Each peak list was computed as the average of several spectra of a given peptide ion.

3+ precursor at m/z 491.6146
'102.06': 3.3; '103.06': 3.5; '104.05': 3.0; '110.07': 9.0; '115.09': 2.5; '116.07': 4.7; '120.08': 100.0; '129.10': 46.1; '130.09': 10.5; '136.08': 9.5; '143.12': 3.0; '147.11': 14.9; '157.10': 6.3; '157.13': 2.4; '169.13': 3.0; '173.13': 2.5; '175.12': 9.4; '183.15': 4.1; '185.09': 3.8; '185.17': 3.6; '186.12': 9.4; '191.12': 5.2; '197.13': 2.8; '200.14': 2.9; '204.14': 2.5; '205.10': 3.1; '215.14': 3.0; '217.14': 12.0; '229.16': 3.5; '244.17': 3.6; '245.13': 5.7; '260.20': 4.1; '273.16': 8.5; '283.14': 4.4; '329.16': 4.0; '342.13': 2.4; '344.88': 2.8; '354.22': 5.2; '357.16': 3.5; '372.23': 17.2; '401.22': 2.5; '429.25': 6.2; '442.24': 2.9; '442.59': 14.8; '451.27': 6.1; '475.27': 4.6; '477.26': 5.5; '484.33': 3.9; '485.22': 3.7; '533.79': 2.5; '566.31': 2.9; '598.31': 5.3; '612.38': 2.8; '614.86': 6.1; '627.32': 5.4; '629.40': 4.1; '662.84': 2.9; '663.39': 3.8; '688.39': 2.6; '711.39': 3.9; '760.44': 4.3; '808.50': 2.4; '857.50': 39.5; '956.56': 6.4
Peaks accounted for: 104.05: imm(M); 120.08: imm(F); 129.10: y1-H2O; 130.09: y1-NH3; 147.11: y1; 157.10: internal PS-CO; 169.13: internal VP-CO; 185.09: internal PS; 186.12: internal GK; 197.13: internal VP; 217.14: a2; 245.13: b2; 260.20: y2; 273.16: internal SGK; 357.16: internal PMQ; 372.23: internal SGKV; 429.25: y7 2+; 442.59: y12 3+; 485.22: internal PMQQ; 598.31: internal PMQQL; 612.38: y5-NH3; 614.86: y11 2+; 629.40: y5; 663.39: y12 2+; 711.39: internal PMQQLL; 760.44: y6; 857.50: y7; 956.56: y8
ID: FPSGKVPMQQLLK
Confidence in the match: almost certain, 99%
Bonds covered: 8 of 12; Source protein: Ribonucleoside-diphosphate reductase 1 subunit alpha (nrdA, P00452); Residues: 704-716; Species: Escherichia coli

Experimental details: The sample was taken from Escherichia coli. Which fragmentation method? HCD.